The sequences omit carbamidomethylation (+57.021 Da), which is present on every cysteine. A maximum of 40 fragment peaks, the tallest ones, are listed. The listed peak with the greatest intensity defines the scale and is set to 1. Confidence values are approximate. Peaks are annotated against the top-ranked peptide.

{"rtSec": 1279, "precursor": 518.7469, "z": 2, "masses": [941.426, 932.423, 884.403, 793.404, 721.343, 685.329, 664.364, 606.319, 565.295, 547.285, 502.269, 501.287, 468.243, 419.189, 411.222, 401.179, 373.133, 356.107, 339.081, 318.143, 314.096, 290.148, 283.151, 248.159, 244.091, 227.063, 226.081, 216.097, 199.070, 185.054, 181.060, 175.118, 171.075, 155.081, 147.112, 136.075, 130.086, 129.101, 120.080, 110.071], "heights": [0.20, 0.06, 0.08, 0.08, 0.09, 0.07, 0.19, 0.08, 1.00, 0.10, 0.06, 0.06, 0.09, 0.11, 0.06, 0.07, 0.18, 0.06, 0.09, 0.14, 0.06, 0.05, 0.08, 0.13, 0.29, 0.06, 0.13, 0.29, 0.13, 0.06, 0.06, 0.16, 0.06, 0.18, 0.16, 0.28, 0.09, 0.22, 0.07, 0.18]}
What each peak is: 565.295 y(5), 216.097 a(2), 244.091 b(2), 136.075 Y immonium, 129.101 y(1)-H2O, 664.364 y(6), 155.081 PG internal, 373.133 b(3), 147.112 y(1), 318.143 PGY internal, 248.159 y(2), 226.081 b(2)-H2O, 419.189 PGYT internal, 547.285 y(5)-H2O, 130.086 y(1)-NH3, 468.243 y(4), 283.151 y(5)^2, 793.404 y(7), 356.107 b(3)-NH3, 411.222 y(3), 227.063 b(2)-NH3
Peptide: NEEVPGYTK
Est. probability: 0.99
Molecular formula: C45H69N11O17; Precursor mass error: -7.8 ppm; Bond coverage: 7 of 8; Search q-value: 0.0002; Protein match: 5'-3' exoribonuclease 1 (XRN1, Q8IZH2); Residues whose order the peaks leave open: N1-E2

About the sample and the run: The biological source of the sample is Homo sapiens. Recorded for this sample: strain: A549; material: cell lysate immunoprecipitate; extract: anti-FLAG immunoprecipitation. The proteins had been digested by trypsin. These are HCD spectra acquired on Orbitrap Exploris 480.